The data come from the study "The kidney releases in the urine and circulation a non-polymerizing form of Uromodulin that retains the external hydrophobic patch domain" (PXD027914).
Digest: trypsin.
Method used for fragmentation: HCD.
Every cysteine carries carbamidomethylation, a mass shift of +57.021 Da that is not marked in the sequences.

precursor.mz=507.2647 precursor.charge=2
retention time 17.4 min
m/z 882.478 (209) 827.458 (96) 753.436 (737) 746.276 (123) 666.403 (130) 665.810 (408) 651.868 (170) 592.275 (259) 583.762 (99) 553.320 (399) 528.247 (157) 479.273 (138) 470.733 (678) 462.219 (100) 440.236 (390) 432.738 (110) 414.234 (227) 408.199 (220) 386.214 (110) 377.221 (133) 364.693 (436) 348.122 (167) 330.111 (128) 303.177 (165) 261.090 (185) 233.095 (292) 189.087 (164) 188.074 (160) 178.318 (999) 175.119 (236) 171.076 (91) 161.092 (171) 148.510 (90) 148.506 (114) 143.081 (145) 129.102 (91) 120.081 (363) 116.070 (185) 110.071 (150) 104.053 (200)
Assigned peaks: y1 = 175.119; y2 = 303.177; y3 = 440.236; y4 = 553.320; y5 = 666.403; y6 = 753.436; y6(2+) = 377.221; y7 = 882.478; b2 = 261.090; b3 = 348.122; y7-H2O(2+) = 432.738; b3-H2O = 330.111; a2 = 233.095; immonium M = 104.053; immonium H = 110.071
Call: MESLLHQR 0.99
Mods: none | Formula: C42H72N14O13S | Monoisotopic mass: 1012.5124 Da | Error: +2.4 ppm | Intensity explained: 39% | Backbone bonds with an ion: 7 of 7 | Observed mass: 1012.515 Da